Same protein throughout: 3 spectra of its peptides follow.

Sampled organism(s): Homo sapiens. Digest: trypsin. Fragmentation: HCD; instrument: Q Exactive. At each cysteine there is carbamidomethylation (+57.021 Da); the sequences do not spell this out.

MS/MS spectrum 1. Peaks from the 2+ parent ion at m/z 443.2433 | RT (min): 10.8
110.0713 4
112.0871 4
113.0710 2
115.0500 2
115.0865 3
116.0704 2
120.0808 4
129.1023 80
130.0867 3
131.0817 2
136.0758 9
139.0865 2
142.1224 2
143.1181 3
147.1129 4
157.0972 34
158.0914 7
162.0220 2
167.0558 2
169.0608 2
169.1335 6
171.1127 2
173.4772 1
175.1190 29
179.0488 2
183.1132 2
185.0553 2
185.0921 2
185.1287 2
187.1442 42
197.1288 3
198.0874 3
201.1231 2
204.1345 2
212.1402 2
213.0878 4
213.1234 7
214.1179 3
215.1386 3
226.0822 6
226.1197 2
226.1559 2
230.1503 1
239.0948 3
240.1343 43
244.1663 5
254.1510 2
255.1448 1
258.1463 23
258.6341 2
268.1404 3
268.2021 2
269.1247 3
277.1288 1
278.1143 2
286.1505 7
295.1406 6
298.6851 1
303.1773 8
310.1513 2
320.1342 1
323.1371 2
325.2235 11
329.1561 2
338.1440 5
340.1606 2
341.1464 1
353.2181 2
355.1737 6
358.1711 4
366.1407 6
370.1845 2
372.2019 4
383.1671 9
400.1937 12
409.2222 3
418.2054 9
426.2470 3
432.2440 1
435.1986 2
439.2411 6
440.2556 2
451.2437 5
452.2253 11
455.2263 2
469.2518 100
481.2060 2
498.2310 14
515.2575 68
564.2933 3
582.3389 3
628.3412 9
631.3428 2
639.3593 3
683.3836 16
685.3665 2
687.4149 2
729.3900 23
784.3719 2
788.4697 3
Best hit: GVTIPS[Formyl]QR 90%
Fragment matches: immonium R-NH3 = 112.09; a2 = 129.10; b2-H2O = 139.09; b2 = 157.10; y1-NH3 = 158.09; y1 = 175.12; internal VT-H2O = 183.11; internal PS[Formyl]-CO = 185.09; internal TI-CO = 187.14; internal TI-H2O = 197.13; internal VT = 201.12; internal PS[Formyl] = 213.09; internal TI = 215.14; a3 = 230.15; b3-H2O = 240.13; b3 = 258.15; y2-NH3 = 286.15; y2 = 303.18; internal PS[Formyl]Q-H2O = 323.14; internal PS[Formyl]Q = 341.15; b4-H2O = 353.22; y3-H2O = 400.19; y3 = 418.21; y4-NH3 = 498.23; y4 = 515.26; y5 = 628.34; y6 = 729.39

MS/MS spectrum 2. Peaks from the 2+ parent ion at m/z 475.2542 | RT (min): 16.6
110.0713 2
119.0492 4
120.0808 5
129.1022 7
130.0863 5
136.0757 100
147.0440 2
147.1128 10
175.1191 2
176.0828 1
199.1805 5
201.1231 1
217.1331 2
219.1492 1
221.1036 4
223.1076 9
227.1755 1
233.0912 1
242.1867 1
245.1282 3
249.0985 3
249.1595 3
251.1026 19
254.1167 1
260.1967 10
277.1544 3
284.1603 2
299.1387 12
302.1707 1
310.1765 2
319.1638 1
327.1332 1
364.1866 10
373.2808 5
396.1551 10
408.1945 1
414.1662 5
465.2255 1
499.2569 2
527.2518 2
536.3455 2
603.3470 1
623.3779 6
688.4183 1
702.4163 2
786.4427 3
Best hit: YYSYLLK 99%
Fragment matches: y1-H2O = 129.10; y1-NH3 = 130.09; immonium Y = 136.08; y1 = 147.11; internal LL-CO = 199.18; internal YS-CO = 223.11; internal LL = 227.18; internal YS-H2O = 233.09; y2-H2O = 242.19; internal YL-CO = 249.16; internal YS = 251.10; y2 = 260.20; internal YL = 277.15; a2 = 299.14; b2 = 327.13; internal SYL = 364.19; y3 = 373.28; b3-H2O = 396.16; b3 = 414.17; internal YSYL = 527.25; y4 = 536.35; y5 = 623.38; y6 = 786.44

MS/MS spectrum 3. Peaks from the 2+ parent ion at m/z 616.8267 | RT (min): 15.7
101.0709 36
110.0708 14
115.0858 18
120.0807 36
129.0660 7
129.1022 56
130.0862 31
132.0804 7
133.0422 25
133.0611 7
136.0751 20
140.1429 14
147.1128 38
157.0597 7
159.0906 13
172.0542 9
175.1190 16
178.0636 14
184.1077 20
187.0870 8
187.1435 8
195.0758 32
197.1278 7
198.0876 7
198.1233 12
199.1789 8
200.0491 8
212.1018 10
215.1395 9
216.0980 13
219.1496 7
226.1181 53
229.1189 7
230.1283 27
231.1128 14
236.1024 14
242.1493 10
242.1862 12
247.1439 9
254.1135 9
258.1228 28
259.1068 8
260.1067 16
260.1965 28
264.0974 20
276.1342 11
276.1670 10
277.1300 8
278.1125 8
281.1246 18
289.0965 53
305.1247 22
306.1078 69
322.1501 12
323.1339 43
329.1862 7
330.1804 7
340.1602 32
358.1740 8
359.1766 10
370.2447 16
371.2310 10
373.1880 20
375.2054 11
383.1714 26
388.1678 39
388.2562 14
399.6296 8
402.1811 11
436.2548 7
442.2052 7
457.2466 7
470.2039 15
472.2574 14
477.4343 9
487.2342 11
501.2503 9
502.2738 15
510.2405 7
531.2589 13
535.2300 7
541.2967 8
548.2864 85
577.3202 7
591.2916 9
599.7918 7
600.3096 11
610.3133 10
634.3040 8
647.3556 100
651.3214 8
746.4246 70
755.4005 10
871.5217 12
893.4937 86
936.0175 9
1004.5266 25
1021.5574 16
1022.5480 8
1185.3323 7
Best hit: NPQFVVCQLK 99%
Fragment matches: immonium Q = 101.07; immonium F = 120.08; y1-H2O = 129.10; y1-NH3 = 130.09; immonium C(cam) = 133.04; y1 = 147.11; a2 = 184.11; b2-NH3 = 195.08; b2 = 212.10; y2-H2O = 242.19; y2 = 260.20; b3-H2O = 322.15; b3-NH3 = 323.13; b3 = 340.16; internal VVC = 359.18; y3-H2O = 370.24; y3-NH3 = 371.23; internal PQF = 373.19; internal QFV = 375.21; internal VCQ = 388.17; y3 = 388.26; internal CQL = 402.18; b4-NH3 = 470.20; internal PQFV = 472.26; b4 = 487.23; internal VCQL = 501.25; y4-NH3 = 531.26; y4 = 548.29; y5 = 647.36; y6 = 746.42; y7 = 893.49; y8-NH3 = 1004.53; y8 = 1021.56

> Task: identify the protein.
Phosphatidylinositol 3,4,5-trisphosphate 3-phosphatase and dual-specificity protein phosphatase PTEN (PTEN, P60484).

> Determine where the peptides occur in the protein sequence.
GVTIPSQR (165-172), YYSYLLK (177-183), NPQFVVCQLK (212-221).

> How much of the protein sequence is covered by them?
Covered: 25 of 403 residues = 6%.